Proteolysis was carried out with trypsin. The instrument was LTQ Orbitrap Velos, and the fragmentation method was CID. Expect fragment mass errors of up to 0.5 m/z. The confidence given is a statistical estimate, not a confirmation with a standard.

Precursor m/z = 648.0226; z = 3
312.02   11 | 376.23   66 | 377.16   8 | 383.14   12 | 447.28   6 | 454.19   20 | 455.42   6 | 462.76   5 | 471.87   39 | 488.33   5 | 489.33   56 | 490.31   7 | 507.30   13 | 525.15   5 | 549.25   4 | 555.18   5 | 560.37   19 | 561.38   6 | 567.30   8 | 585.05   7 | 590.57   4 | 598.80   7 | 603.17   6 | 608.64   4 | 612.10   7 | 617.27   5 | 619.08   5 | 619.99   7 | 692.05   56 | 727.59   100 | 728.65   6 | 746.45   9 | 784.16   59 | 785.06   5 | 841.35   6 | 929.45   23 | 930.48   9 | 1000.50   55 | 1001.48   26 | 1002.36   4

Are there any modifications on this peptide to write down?
Yes, record acetylation on the N-terminus and a TMT 6/10/11-plex tag on K15.

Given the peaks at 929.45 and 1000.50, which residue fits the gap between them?
Difference 71.05, in line with alanine (A) (residue mass 71.04).

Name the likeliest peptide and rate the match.
(ac)-MEERDILAPVDAALK(tmt)
Probability: 99%
Runners-up: none in contention

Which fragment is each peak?
376.23 is y1 +K(tmt); 489.33 is y2 +L; 560.37 is y3 +A; 746.45 is y5 +DA; 471.87 is y7 2+ +PV; 507.30 is y8 2+ +A; 929.45 is b7; 1000.50 is b8 +A; 549.25 is b9 2+ +P; 598.80 is b10 2+ +V; 692.05 is b12 2+ +DA; 727.59 is b13 2+ +A; 784.16 is b14 2+ +L; 462.76 is y7-H2O 2+; 377.16 is y1 isotope; 490.31 is y2 isotope; 561.38 is y3 isotope; 930.48 is b7 isotope; 1001.48 is b8 isotope

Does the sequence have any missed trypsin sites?
Missed cleavages: 1; C-terminal to R4.

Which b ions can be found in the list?
b7, b8, b9, b10, b12, b13 and b14.